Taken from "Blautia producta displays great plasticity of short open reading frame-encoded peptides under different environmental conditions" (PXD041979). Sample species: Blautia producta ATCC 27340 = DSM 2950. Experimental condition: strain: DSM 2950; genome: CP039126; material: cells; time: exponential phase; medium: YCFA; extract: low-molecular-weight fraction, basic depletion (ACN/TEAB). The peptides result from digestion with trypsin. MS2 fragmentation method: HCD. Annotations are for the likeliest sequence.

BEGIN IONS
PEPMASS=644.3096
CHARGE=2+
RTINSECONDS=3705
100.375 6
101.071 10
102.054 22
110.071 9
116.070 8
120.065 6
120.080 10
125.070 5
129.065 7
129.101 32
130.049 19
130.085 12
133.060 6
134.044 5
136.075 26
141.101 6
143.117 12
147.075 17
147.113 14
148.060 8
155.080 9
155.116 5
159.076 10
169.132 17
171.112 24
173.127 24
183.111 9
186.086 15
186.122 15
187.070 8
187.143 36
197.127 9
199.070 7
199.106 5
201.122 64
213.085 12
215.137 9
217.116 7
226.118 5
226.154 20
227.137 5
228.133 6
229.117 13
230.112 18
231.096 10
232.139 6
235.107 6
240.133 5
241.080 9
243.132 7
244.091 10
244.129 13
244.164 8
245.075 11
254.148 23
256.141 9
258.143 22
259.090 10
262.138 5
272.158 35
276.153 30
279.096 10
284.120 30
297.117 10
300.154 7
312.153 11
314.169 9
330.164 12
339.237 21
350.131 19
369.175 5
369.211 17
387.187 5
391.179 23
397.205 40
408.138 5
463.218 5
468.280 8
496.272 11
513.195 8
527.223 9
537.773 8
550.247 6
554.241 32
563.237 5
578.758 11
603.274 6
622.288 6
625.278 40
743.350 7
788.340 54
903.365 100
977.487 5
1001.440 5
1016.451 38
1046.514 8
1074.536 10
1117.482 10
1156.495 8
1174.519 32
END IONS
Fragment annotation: y1 +K = 147.113, y2 +E = 276.153, y3 +D = 391.179, y4 +Y = 554.241, y5 +A = 625.278, y6 +Y = 788.340, y7 +D = 903.365, y8 +I = 1016.451, y10 +GT = 1174.519, b2 +LG = 171.112, b3 +T = 272.158, y1-H2O = 129.101, y1-NH3 = 130.085, y2-H2O = 258.143, y9-H2O^2+ = 550.247, y10-H2O^2+ = 578.758, b3-H2O = 254.148, a2 = 143.117, a3 = 244.164, int(TID-H2O) = 312.153, int(TID) = 330.164, int(DYA) = 350.131, int(GTID) = 387.187, int(YDE) = 408.138, int(IDYA) = 463.218, int(DYAY) = 513.195, E immonium = 102.054, Y immonium = 136.075
Likeliest peptide: LGTIDYAYDEK [secure]
Theoretical neutral mass: 1286.6030 Da
Precursor mass error: +1.2 ppm
Cleavages seen: 10 of 10
From protein: DUF4250 domain-containing protein (GXM18_19315, A0ABX6JGS0)